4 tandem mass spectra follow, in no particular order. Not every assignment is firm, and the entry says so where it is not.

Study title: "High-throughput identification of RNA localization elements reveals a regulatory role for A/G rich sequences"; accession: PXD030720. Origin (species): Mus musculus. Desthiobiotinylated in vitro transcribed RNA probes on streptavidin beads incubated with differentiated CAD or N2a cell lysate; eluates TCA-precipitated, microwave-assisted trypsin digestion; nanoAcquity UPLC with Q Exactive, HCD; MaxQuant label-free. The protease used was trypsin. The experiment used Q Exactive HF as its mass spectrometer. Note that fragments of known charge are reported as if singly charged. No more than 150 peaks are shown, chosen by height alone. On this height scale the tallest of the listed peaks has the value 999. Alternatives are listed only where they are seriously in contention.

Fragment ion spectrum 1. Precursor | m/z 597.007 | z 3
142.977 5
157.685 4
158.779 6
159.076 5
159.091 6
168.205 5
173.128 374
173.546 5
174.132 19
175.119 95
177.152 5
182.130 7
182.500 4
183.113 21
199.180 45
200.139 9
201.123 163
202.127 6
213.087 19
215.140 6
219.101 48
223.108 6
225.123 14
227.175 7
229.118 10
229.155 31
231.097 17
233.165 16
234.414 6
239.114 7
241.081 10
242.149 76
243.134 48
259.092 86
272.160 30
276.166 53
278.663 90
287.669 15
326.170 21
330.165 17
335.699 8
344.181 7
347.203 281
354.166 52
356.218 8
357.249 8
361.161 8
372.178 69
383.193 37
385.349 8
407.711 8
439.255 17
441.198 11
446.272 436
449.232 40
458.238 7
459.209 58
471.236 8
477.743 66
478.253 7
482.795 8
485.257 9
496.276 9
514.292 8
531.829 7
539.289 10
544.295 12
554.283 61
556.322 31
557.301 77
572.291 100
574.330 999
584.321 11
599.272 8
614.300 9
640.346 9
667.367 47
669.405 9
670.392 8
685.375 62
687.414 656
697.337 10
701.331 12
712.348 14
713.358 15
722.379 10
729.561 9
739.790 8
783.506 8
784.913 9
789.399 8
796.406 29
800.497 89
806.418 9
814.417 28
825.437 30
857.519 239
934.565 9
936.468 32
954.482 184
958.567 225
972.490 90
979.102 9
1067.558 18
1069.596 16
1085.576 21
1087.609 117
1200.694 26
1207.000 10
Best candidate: EEIIEVFVQELRKR at M+1
Posterior probability: 0.25
Close rivals: another sequence or form (prob. 0.75)
Measured neutral mass: 1787.999 Da (M+1 peak)
Matched peaks: 175.119 -> y1 | 231.097 -> a2 | 241.081 -> b2-H2O | 259.092 -> b2 | 344.181 -> a3 | 354.166 -> b3-H2O | 372.178 -> b3 | 485.257 -> b4 | 614.300 -> b5 | 685.375 -> a6 | 713.358 -> b6

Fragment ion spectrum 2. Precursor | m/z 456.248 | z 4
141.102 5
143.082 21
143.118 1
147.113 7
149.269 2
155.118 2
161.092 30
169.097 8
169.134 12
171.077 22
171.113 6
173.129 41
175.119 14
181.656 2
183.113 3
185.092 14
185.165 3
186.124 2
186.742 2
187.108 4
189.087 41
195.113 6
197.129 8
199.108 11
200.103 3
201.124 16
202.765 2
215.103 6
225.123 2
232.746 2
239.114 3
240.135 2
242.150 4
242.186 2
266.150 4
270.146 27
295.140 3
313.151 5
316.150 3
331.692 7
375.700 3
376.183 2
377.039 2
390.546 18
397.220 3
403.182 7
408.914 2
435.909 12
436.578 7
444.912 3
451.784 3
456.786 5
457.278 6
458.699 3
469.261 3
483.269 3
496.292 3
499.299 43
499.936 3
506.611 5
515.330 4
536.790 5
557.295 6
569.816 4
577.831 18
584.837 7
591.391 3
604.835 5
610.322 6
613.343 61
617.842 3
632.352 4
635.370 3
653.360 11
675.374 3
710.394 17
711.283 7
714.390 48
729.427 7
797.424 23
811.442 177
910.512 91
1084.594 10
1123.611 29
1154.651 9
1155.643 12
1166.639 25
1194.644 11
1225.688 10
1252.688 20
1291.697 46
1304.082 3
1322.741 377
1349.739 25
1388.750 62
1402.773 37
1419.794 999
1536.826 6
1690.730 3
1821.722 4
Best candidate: no confident match
Measured neutral mass: 1820.963 Da

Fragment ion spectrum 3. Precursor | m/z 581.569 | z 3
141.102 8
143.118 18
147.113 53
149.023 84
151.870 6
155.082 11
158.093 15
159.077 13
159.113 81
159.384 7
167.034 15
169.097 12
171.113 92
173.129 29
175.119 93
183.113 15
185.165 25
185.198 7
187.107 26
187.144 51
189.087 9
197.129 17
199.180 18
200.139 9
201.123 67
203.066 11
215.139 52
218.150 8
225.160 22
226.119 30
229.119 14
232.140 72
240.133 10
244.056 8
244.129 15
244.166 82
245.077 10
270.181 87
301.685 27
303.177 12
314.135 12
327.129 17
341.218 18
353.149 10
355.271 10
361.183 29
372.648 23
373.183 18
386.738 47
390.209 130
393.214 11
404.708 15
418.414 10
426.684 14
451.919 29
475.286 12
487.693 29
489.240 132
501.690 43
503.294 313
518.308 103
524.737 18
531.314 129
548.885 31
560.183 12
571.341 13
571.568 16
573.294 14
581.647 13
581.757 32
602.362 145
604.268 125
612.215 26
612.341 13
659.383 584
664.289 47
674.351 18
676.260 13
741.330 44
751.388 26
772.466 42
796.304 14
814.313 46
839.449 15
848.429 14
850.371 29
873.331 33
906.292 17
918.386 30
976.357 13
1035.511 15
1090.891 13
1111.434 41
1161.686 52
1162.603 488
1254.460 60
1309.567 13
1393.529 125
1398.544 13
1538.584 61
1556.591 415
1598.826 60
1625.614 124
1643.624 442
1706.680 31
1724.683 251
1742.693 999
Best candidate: VSYGIGEEEHDQEGR with a calcium ion in place of two protons (+37.947 Da) (unlocalised)
Posterior probability: 0.90
Measured neutral mass: 1741.685 Da
Matched peaks: 158.093 -> y1-NH3 | 159.113 -> a2 | 169.097 -> b2-H2O | 175.119 -> y1 | 187.107 -> b2 | 232.140 -> y2 | 361.183 -> y3 | 426.684 -> y7-H2O++ | 489.240 -> y4 | 604.268 -> y5 | 612.215 -> y10++ | 741.330 -> y6 | 873.331 -> b8 | 1254.460 -> b11 | 1393.529 -> y12 | 1538.584 -> y13-H2O | 1556.591 -> y13 | 1625.614 -> y14-H2O | 1643.624 -> y14 | 1742.693 -> parent

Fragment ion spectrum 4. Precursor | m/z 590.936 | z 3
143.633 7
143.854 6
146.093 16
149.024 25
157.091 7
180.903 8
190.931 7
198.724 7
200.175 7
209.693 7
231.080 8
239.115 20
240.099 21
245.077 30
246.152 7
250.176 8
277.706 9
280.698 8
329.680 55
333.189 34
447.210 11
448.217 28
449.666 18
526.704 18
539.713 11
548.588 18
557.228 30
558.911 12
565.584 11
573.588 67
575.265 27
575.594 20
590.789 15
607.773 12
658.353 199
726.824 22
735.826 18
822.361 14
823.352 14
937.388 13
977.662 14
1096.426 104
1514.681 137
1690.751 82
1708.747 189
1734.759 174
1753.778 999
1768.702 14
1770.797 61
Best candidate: QQSAAASTDSKPIDASR plus a calcium ion in place of two protons (+37.947 Da), site not determined
Posterior probability: 0.40
Close rivals: another sequence or form (prob. 0.60)
Measured neutral mass: 1769.786 Da
Matched peaks: 239.115 -> b2-H2O | 240.099 -> b2-NH3 | 329.680 -> y6++ | 333.189 -> y3 | 448.217 -> y4 | 557.228 -> b11++ | 607.773 -> y11++ | 658.353 -> y6 | 1096.426 -> b11-NH3 | 1514.681 -> y15 | 1770.797 -> parent